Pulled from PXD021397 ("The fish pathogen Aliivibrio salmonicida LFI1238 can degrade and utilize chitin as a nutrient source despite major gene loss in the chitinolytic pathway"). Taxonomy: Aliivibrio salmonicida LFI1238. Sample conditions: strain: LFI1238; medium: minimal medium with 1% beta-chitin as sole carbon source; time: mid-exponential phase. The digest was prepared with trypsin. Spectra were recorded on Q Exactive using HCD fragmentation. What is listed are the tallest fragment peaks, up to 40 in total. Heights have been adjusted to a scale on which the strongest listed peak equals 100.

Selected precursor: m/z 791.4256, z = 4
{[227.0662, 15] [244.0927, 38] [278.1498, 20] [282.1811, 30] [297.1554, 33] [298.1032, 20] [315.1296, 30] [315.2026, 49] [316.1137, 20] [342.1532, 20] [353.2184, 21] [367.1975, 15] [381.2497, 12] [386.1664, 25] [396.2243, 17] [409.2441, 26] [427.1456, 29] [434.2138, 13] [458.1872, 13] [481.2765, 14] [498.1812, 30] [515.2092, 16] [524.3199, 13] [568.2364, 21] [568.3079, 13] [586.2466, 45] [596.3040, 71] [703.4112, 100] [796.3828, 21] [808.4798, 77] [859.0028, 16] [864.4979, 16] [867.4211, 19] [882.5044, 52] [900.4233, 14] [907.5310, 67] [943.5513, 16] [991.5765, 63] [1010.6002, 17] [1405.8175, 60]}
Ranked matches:
1. QDEAAAPLAAQDPAPTPIPAQVKPVENKPAK: probable, 90%
Error: +0.4 ppm; Explained intensity: 91%; Source protein: Ribonuclease E (rne, B6EIZ2); Observed mass: 3161.673 Da; Residues the ladder does not order: Q1-D2, E3-A5, P7-L8, A10-D12, P13-A14, P17-I18, P19-V22, P24-K28, P29-K31
Identified fragments:
b2-NH3	227.0662
b2	244.0927
internal APL	282.1811
internal PAQ	297.1554
internal DEA-H2O	298.1032
internal AQD	315.1296
y3	315.2026
internal DEA	316.1137
internal AAPL	353.2184
internal PAPT	367.1975
internal AAQD	386.1664
internal PAQV	396.2243
internal PTPI	409.2441
b4-NH3	427.1456
internal PLAAQ	481.2765
b5-NH3	498.1812
b5	515.2092
internal PAQVK	524.3199
b6-H2O	568.2364
internal PVENK	568.3079
b6	586.2466
internal PLAAQD	596.3040
y13++	703.4112
b8	796.3828
y15++	808.4798
y16++	859.0028
y8-H2O	864.4979
b9	867.4211
y8	882.5044
y17++	907.5310
y19++	991.5765
y9	1010.6002
y13	1405.8175